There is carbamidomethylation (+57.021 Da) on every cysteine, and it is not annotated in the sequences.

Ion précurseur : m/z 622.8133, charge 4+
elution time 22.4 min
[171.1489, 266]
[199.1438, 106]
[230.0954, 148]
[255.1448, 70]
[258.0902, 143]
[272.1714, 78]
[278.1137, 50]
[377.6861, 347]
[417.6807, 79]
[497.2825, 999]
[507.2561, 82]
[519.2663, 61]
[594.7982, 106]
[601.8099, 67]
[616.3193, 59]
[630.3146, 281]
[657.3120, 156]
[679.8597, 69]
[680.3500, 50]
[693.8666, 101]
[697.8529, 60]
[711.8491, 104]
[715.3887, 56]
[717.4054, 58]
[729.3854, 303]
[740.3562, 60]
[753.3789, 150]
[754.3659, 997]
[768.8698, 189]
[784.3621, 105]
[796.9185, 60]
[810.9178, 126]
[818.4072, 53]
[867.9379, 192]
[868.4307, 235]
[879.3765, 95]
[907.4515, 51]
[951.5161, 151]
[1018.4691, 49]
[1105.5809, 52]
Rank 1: VVGPIGGHPHP(+15.99)GPPAAYNPCPQPR (less likely, 25%) / VVGPIGGHPHPGPP(+15.99)AAYNPCPQPR (less likely, 5%) / VVGPIGGHPHPGP(+15.99)PAAYNPCPQPR (less likely, 5%)
Positional isomers that this scan does not fully resolve.
Precursor neutral mass: 2487.224 Da
Fragment matches under the best match: a2 at 171.15, b2 at 199.14, internal PC-CO at 230.10, y2-NH3 at 255.14, internal PC at 258.09, y2 at 272.17, internal YN at 278.11, y6++ at 377.69, y4 at 497.28, internal P(+15.99)GPPAA at 507.26, y5 at 657.31, b15++ at 693.87, b8 at 717.41, b16++ at 729.39, y6 at 754.37, b17++ at 810.92, b18++ at 867.94, b19-H2O++ at 907.45, b10 at 951.52

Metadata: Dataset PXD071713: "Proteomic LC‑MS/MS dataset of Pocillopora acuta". The analysed material came from Pocillopora acuta. The sample: material: whole larvae (pool of 10); time: stage 4 settler. The peptides result from digestion with trypsin. The instrument in this experiment was Q Exactive HF; ions were fragmented by HCD.